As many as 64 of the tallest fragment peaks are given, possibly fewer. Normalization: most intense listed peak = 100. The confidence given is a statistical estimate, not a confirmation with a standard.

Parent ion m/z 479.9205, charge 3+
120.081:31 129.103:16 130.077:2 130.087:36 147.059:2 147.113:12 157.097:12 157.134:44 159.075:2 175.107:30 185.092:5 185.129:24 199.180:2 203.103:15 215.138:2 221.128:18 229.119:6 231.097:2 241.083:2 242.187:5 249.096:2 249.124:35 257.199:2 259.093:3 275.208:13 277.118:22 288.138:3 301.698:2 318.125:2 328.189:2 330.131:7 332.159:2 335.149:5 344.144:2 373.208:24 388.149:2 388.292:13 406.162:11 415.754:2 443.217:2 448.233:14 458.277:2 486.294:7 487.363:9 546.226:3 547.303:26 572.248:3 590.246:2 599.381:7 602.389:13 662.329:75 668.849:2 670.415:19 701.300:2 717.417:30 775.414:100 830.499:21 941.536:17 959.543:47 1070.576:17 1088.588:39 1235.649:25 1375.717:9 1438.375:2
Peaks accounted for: y1 147.113, y2 275.208, y3 388.292, y4 487.363, y5 602.389, y5(2+) 301.698, y6 717.417, y7 830.499, y7(2+) 415.754, y8 959.543, y9 1088.588, y10 1235.649, y11(2+) 668.849, b2 203.103, y1-18 129.103, y1-17 130.087, y2-18 257.199, y8-18 941.536, y9-18 1070.576, b2-18 185.092, b3-18 332.159, b5-18 590.246, a2 175.107, internal TF-28 221.128, internal LD 229.119, internal EE-28 231.097, internal EE-18 241.083, internal IK 242.187, internal TF 249.124, internal EE 259.093, internal FE 277.118, internal DVI 328.189, internal DDV 330.131, internal LDD 344.144, internal FEE-18 388.149, internal FEE 406.162, internal LDDV 443.217, imm(F) 120.081
Best match: TTFEELDDVIKK
Confidence: high
Next best: n/a
PTMs: none; Elemental formula: C64H104N14O23; Intensity explained: 57%; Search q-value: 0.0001; Protein: Protein seele isoform X1 (LOC113504346, A0A7E5WQI5); Position in protein: 33-44; Organism: Trichoplusia ni; Measured neutral mass: 1436.740 Da; Residues whose order the peaks leave open: none

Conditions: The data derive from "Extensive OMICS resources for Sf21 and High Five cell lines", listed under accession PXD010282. Organisms in this study: Spodoptera frugiperda and Trichoplusia ni. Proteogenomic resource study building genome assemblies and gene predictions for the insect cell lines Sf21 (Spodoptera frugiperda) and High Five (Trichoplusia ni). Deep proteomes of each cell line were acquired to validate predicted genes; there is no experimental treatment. Sample conditions: strain: High Five; material: cells; extract: tryptic peptides, high pH reversed-phase prefractionated; method: MaxQuant Andromeda peak list, HCD FTMS. Proteins were digested with trypsin. Fragment peaks have been charge-reduced to 1+ wherever their charge could be determined.